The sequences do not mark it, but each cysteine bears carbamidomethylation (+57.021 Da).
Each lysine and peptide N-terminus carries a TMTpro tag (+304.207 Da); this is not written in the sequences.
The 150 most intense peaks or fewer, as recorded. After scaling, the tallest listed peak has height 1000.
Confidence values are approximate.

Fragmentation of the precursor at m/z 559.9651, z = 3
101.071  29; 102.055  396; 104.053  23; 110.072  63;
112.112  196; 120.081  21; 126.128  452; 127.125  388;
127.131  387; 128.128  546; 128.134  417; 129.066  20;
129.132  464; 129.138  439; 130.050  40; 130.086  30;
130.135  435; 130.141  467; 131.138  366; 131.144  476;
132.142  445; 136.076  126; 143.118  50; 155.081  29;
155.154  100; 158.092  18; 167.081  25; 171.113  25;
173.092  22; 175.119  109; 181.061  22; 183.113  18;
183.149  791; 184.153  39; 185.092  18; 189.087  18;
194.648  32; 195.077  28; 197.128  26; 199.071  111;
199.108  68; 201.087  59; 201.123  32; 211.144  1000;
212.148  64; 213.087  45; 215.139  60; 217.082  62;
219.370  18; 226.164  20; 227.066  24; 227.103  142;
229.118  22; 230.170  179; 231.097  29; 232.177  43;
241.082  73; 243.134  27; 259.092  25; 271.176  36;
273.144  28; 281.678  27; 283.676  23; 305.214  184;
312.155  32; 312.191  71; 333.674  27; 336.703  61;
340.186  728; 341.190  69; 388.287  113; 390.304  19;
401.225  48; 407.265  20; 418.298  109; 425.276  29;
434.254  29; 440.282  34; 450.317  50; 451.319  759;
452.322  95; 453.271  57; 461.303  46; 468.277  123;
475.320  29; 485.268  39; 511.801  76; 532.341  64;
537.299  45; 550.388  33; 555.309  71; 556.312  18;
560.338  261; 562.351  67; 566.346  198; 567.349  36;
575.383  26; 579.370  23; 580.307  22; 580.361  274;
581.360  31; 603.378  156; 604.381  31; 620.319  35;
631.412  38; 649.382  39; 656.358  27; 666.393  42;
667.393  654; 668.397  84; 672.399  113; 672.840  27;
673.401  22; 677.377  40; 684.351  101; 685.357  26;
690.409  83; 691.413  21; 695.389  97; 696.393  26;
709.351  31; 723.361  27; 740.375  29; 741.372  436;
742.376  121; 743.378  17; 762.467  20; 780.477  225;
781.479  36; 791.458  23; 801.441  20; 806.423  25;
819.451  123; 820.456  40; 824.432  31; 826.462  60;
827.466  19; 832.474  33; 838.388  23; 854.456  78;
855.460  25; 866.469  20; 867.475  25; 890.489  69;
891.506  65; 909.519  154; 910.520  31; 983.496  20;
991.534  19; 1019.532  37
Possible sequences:
  YSEGLEEDK (prob. 99%)
Mods: only the fixed ones | Monoisotopic mass: 1676.8754 Da | Error: -1.2 ppm | Intensity explained: 49% | Backbone bonds with an ion: 8 of 8 | Organism: Arabidopsis thaliana | Measured neutral mass: 1676.873 Da
Peak labels: 451.319 y1 | 226.164 y1^2 | 566.346 y2 | 283.676 y2^2 | 695.389 y3 | 824.432 y4 | 468.277 b1 | 555.309 b2 | 684.351 b3 | 741.372 b4 | 854.456 b5 | 983.496 b6 | 677.377 y3-H2O | 806.423 y4-H2O | 537.299 b2-H2O | 723.361 b4-H2O | 440.282 a1 | 656.358 a3 | 826.462 a5 | 102.055 imm E | 136.076 imm Y | 305.214 intact tag | 126.128 reporter ion | 127.125 reporter ion | 127.131 reporter ion | 128.128 reporter ion | 128.134 reporter ion | 129.132 reporter ion | 129.138 reporter ion | 130.135 reporter ion | 130.141 reporter ion | 131.138 reporter ion | 131.144 reporter ion | 132.142 reporter ion | 452.322 y1+i | 556.312 b2+i | 567.349 y2+i | 685.357 b3+i | 696.393 y3+i | 742.376 b4+i | 743.378 b4+2i | 827.466 a5+i | 855.460 b5+i

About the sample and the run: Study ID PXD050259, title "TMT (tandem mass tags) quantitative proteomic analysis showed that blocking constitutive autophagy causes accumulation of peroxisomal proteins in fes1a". The sample was obtained from Arabidopsis thaliana. Recorded for this sample: material: seedlings; medium: MS solid medium. The digestion used trypsin. Instrument: Q Exactive HF; fragmentation: HCD.